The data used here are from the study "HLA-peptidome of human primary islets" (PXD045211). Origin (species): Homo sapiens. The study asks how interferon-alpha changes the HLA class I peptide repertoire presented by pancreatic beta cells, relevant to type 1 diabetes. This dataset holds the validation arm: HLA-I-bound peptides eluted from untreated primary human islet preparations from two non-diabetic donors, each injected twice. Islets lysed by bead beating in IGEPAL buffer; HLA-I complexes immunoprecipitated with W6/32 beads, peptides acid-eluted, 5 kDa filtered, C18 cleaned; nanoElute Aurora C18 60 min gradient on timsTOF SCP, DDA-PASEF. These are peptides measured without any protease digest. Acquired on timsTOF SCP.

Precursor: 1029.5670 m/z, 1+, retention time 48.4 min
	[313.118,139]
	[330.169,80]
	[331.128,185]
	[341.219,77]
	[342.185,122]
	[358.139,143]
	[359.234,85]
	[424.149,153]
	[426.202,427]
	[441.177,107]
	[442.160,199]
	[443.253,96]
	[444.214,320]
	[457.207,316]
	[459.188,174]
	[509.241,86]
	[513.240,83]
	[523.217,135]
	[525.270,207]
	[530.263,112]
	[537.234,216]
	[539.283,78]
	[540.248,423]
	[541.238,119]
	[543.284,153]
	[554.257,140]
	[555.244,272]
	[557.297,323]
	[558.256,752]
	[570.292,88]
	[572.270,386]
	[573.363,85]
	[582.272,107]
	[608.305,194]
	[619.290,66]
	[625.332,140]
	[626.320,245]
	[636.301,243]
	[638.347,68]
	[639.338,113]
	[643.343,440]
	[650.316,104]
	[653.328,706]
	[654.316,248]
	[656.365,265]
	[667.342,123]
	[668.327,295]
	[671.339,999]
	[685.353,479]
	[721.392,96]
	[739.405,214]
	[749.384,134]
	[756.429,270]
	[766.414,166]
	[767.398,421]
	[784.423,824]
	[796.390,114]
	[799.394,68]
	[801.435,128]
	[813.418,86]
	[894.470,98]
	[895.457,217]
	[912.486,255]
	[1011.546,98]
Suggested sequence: VQNDTLLQV
Posterior probability: 0.65
Other candidates: DLQSNLLQV (0.35)
Fragment annotation for the first candidate:
internal-NDT-18 313.118
internal-DTL 330.169
internal-NDT 331.128
y3-18 341.219
b3 342.185
internal-QND 358.139
y3 359.234
internal-DTLL 443.253
internal-NDTL 444.214
b4 457.207
internal-QNDT 459.188
a5 530.263
b5-18 540.248
b5-17 541.238
b5 558.256
y5 573.363
a6 643.343
b6-18 653.328
b6-17 654.316
b6 671.339
a7 756.429
b7-18 766.414
b7-17 767.398
b7 784.423
b8-18 894.470
b8-17 895.457
b8 912.486
prec-18 1011.546